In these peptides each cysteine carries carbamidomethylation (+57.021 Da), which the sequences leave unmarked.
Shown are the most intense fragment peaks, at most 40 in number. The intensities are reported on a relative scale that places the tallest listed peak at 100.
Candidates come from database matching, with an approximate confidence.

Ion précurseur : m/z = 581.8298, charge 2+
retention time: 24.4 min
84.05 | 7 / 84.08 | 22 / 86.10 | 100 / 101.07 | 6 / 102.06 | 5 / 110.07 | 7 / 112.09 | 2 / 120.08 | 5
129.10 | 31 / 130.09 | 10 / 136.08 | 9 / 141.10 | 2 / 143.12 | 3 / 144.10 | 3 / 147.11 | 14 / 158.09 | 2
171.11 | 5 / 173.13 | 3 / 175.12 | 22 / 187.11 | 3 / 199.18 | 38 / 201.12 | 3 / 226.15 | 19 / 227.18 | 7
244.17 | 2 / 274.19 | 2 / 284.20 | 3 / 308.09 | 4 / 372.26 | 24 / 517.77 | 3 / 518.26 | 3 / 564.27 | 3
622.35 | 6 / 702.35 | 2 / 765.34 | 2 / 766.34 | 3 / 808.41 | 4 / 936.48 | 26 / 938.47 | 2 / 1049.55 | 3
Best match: LLGAADSYPKK (0.99)
PTMs: none
Calculated monoisotopic mass: 1161.6394 Da
Mass error: +4.9 ppm
Bonds covered: 6 of 10
Protein's organism: Leishmania mexicana
Residues the ladder does not order: A5-D6, S7-Y8, P9-K10
Peak assignments: 86.10 -> immonium L/I | 199.18 -> a2 | 129.10 -> y1-H2O | 936.48 -> y9 | 372.26 -> y3 | 84.08 -> immonium K-NH3 | 226.15 -> internal PK | 147.11 -> y1 | 130.09 -> y1-NH3 | 136.08 -> immonium Y | 227.18 -> b2 | 622.35 -> y5 | 171.11 -> internal LG | 808.41 -> y7 | 284.20 -> b3 | 143.12 -> internal LG-CO

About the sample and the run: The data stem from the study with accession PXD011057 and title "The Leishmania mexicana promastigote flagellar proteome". The sample material stems from Leishmania mexicana MHOM/GT/2001/U1103. Experimental condition: run type: fraction series; time: promastigote stage; material: deflagellated cell bodies; extract: detergent-soluble (1% octylglucoside supernatant); fraction: gel slice 3. Peptides were produced with trypsin as the protease. MS/MS acquired on Q Exactive.